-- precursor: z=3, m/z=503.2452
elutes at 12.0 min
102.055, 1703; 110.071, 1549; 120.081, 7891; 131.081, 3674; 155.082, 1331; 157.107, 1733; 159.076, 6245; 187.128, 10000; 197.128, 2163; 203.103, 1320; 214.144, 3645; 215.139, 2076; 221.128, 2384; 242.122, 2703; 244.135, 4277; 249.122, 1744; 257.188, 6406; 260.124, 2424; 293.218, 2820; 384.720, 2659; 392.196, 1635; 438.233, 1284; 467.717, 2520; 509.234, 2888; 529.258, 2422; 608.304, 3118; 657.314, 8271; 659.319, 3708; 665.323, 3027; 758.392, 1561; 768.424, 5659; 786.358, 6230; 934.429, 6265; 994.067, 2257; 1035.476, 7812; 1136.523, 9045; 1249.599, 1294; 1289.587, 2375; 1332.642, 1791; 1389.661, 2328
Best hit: TGTLTTFEGAHNMK (good, 90%)
Formula: C64H102N18O22S | Calculated mass: 1506.7137 Da | Matched intensity: 31% | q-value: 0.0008
What each peak is: 657.31 y6 | 120.08 Imm-F | 159.08 b2 | 786.36 y7 | 131.08 a2 | 260.12 b3 | 529.26 y4 | 1389.66 y13-NH3 | 102.06 Imm-E | 392.20 y3 | 110.07 Imm-H

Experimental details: Digestion of the proteins employed trypsin.